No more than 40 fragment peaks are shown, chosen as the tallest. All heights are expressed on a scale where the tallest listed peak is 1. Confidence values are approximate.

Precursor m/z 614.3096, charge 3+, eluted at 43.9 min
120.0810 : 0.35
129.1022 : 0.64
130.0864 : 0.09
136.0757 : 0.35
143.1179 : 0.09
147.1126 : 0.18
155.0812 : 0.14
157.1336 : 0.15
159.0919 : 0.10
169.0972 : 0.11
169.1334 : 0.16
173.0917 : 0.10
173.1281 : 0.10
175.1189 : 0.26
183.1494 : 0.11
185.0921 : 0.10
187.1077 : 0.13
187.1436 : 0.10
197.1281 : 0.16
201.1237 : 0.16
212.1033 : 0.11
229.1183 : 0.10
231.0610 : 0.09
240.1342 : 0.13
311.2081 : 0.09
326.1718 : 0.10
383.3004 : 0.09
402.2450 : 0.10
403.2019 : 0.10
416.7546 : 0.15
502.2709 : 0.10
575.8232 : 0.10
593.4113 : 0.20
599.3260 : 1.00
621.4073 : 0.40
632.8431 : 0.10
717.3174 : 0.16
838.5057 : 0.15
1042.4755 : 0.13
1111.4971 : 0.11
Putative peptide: SSDRPSSPLDSIPVNGGR, 90%
Modifications: none
Theoretical neutral mass: 1839.9075 Da
Explained intensity: 28%
Bonds covered: 6 of 17
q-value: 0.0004
Explained peaks: 175.1189 y1; 403.2019 y4; 502.2709 y5; 599.3260 y6; 717.3174 b7; 1042.4755 b10; 1111.4971 b11-H2O; 326.1718 internal-PLD

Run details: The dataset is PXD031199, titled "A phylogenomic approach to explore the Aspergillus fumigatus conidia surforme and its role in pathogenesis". Protease for the digest: trypsin. Spectra from Q Exactive HF.